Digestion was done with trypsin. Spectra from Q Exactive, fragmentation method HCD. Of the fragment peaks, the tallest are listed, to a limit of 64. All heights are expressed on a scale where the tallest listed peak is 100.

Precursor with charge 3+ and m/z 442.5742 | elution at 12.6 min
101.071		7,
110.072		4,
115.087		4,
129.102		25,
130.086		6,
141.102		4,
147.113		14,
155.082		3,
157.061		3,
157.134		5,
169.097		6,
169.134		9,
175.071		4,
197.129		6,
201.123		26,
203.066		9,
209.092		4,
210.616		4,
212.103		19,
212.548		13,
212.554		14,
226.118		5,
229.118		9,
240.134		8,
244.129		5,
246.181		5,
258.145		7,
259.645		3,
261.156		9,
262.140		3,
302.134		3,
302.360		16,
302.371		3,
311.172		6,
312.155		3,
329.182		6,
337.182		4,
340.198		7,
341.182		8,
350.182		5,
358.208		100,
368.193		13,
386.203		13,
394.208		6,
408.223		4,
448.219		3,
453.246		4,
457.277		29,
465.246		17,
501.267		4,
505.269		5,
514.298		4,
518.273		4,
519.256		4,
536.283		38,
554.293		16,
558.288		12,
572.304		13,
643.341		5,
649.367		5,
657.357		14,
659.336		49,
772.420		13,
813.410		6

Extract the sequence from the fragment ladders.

The precursor m/z of 442.5742 at charge 3+ translates to a neutral mass of 1324.701 Da.

y fragments, read from the C-terminus, starting with one water and one proton (19.018):
y1 147.113: +128.095 = K
y2 261.156: +114.043 = N
y3 358.208: +97.052 = P
y4 457.277: +99.069 = V
y5 572.304: +115.027 = D
y6 659.336: +87.032 = S
y7 772.420: +113.084 = L/I
Spacing between the final y ion and MH+: 553.29 = residues not identified by this step

b fragments, read from the N-terminus, starting with one proton (1.007):
b2 258.145: +257.138 = possibly E + K, or R + T
b3 386.203: +128.058 = Q
b5 554.293: +168.090 = possibly A + P

Partial sequence: [257.138 Da]Q[168.090 Da]LSDVPNK. I and L are not distinguished.

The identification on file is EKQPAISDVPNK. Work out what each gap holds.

257.138 = EK (calculated 257.138)
168.090 = PA (calculated 168.090)
The whole peptide comes to 1324.699 Da, against 1324.701 measured.

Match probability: 99%
Peak annotations: 101.071 is imm Q, 129.102 is y1-H2O, 130.086 is y1-NH3, 141.102 is int. PA-CO, 147.113 is y1, 169.097 is int. PA, 169.134 is int. VP-CO, 175.071 is int. SD-CO, 197.129 is int. VP, 201.123 is int. IS, 203.066 is int. SD, 212.103 is int. PN, 226.118 is int. QP, 240.134 is b2-H2O, 244.129 is y2-NH3, 258.145 is b2, 261.156 is y2, 302.134 is int. SDV, 311.172 is int. VPN, 312.155 is int. DVP, 340.198 is y3-H2O, 341.182 is y3-NH3, 358.208 is y3, 368.193 is b3-H2O, 386.203 is b3, 457.277 is y4, 465.246 is b4-H2O, 536.283 is b5-H2O, 554.293 is b5, 572.304 is y5, 649.367 is b6-H2O, 659.336 is y6, 772.420 is y7